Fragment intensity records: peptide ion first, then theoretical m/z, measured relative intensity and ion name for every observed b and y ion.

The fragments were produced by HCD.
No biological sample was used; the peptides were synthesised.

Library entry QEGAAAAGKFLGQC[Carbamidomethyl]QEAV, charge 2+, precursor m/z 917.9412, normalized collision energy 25
```
118.086 (14.98) y1
189.123 (20.79) y2
258.108 (100.00) b2
315.130 (26.34) b3
318.166 (9.39) y3
386.167 (62.70) b4
446.225 (10.39) y4
457.204 (54.15) b5
528.241 (41.58) b6
599.278 (41.80) b7
606.255 (57.91) y5
615.317 (7.95) b13^2+
656.300 (6.09) b8
695.333 (19.07) b14^2+
734.314 (19.54) y6
759.362 (21.47) b15^2+
784.395 (23.33) b9
791.335 (38.70) y7
823.883 (60.11) b16^2+
859.402 (44.09) b17^2+
904.419 (27.39) y8
931.463 (31.54) b10
1044.547 (73.19) b11
1051.488 (24.10) y9
1101.569 (24.28) b12
1179.583 (15.19) y10
1229.627 (36.84) b13
1236.604 (94.24) y11
1307.641 (79.35) y12
1378.678 (76.46) y13
1389.658 (21.42) b14
1449.715 (41.77) y14
1517.717 (8.25) b15
1520.753 (7.97) y15
1577.774 (30.40) y16
```

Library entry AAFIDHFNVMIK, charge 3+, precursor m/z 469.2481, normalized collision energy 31
```
143.081 (76.17) b2
147.113 (91.31) y1
260.197 (62.30) y2
290.150 (9.08) b3
391.237 (26.88) y3
444.742 (82.08) y7^2+
490.306 (12.07) y4
502.255 (96.58) y8^2+
558.797 (72.51) y9^2+
604.349 (34.79) y5
632.331 (100.00) y10^2+
667.850 (29.44) y11^2+
751.417 (73.29) y6
888.476 (33.33) y7
1003.503 (64.40) y8
1015.500 (1.80) b9
1116.587 (7.94) y9
```

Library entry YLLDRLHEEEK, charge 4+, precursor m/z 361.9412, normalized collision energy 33
```
147.113 (84.62) y1
276.155 (53.08) y2
277.155 (12.02) b2
314.166 (5.01) y7^3+
336.153 (8.12) y5^2+
352.509 (16.36) y8^3+
390.203 (25.02) y9^3+
390.536 (13.96) b9^3+
405.198 (17.74) y3
427.898 (4.90) y10^3+
470.746 (28.56) y7^2+
528.259 (81.69) y8^2+
534.241 (33.52) y4
584.801 (100.00) y9^2+
585.301 (56.59) b9^2+
661.367 (3.14) b5
671.299 (13.13) y5
784.384 (4.60) y6
```

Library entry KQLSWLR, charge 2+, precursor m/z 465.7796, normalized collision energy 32
```
175.119 (15.66) y1
257.161 (4.97) b2
281.161 (0.80) y4^2+
288.203 (4.97) y2
370.245 (3.24) b3
401.732 (0.49) y6^2+
474.282 (7.07) y3
561.314 (36.82) y4
643.356 (1.51) b5
674.398 (100.00) y5
756.440 (0.93) b6
802.457 (88.96) y6
```

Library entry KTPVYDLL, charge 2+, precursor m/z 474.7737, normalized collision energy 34
```
132.102 (100.00) y1
230.150 (12.39) b2
245.186 (26.71) y2
295.171 (0.94) b5^2+
327.203 (1.38) b3
352.684 (2.51) b6^2+
426.271 (21.90) b4
523.276 (1.47) y4
704.361 (62.21) b6
719.397 (1.60) y6
817.445 (11.58) b7
```

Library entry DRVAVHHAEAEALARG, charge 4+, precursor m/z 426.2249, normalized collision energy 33
```
208.634 (9.14) y4^2+
232.140 (6.34) y2
244.153 (2.01) y5^2+
296.160 (1.27) b8^3+
303.178 (100.00) y3
339.174 (7.71) b9^3+
339.688 (3.45) b6^2+
344.193 (1.03) y7^2+
362.853 (4.49) b10^3+
405.867 (1.09) b11^3+
408.217 (53.37) b7^2+
408.714 (24.22) y8^2+
416.262 (75.73) y4
442.241 (6.31) b4
443.736 (47.02) b8^2+
444.233 (22.45) y9^2+
487.299 (56.49) y5
508.257 (93.21) b9^2+
541.309 (9.96) b5
543.776 (58.94) b10^2+
608.297 (34.94) b11^2+
616.341 (6.12) y6
643.815 (8.37) b12^2+
678.368 (40.48) b6
687.378 (2.13) y7
815.427 (3.59) b7
886.464 (1.50) b8
```

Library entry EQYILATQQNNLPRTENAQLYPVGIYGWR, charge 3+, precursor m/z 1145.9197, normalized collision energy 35
```
175.119 (57.96) y1
258.108 (93.85) b2
418.220 (13.39) y3
421.172 (72.90) b3
534.256 (16.80) b4
581.283 (20.83) y4
751.389 (20.28) y6
947.510 (100.00) y8
1010.524 (54.10) y17^2+
1067.066 (20.18) y18^2+
1110.573 (50.20) y9
1181.109 (18.03) y20^2+
1223.657 (29.44) y10
1245.138 (19.06) y21^2+
1309.167 (19.26) y22^2+
1359.691 (31.69) y23^2+
1395.209 (49.78) y24^2+
1422.753 (12.50) y12
1451.752 (44.73) y25^2+
1508.294 (19.67) y26^2+
```

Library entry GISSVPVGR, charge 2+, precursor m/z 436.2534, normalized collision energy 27
```
171.113 (22.95) b2
175.119 (2.13) y1
214.634 (5.83) y4^2+
232.140 (1.30) y2
258.145 (5.73) b3
264.169 (2.09) y5^2+
331.209 (1.16) y3
345.177 (1.32) b4
351.201 (0.52) y7^2+
428.262 (100.00) y4
444.245 (1.50) b5
527.330 (10.44) y5
614.362 (17.70) y6
701.394 (81.84) y7
```

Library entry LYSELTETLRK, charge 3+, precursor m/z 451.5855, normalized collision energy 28
```
147.113 (3.50) y1
259.176 (3.36) y4^2+
277.155 (9.60) b2
303.214 (2.82) y2
374.222 (4.99) y6^2+
416.298 (3.10) y3
430.764 (18.79) y7^2+
493.229 (3.34) b4
495.285 (12.04) y8^2+
517.346 (13.61) y4
538.801 (100.00) y9^2+
620.333 (54.49) y10^2+
646.388 (17.38) y5
747.436 (38.04) y6
860.520 (22.83) y7
989.563 (5.41) y8
1076.595 (3.30) y9
```

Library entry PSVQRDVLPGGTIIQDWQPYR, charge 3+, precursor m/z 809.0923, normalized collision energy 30
```
175.119 (27.25) y1
185.092 (4.80) b2
342.177 (8.75) b6^2+
391.711 (17.60) b7^2+
435.235 (52.25) y3
448.253 (11.14) b8^2+
496.780 (5.83) b9^2+
553.275 (6.55) y8^2+
553.801 (9.00) b11^2+
563.294 (16.14) y4
604.325 (35.91) b12^2+
660.867 (13.38) b13^2+
683.347 (7.98) b6
749.373 (41.80) y5
765.889 (20.30) y13^2+
782.416 (29.57) b7
864.400 (48.83) y6
895.500 (100.00) b8
929.478 (6.66) y16^2+
992.458 (60.40) y7
1071.558 (8.59) y18^2+
1105.542 (62.06) y8
1164.608 (11.43) y20^2+
1207.643 (22.20) b12
1218.627 (11.33) y9
1320.727 (10.97) b13
1530.770 (10.69) y13
```

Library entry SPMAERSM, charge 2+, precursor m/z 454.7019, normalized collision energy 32
```
150.058 (1.83) y1
185.092 (19.63) b2
237.090 (1.89) y2
316.133 (2.73) b3
336.660 (1.18) b6^2+
362.659 (1.06) y6^2+
380.176 (0.61) b7^2+
387.170 (1.82) b4
393.191 (8.36) y3
411.186 (32.86) y7^2+
522.234 (19.08) y4
593.271 (100.00) y5
672.313 (0.68) b6
724.312 (97.22) y6
759.345 (0.30) b7
821.364 (6.56) y7
```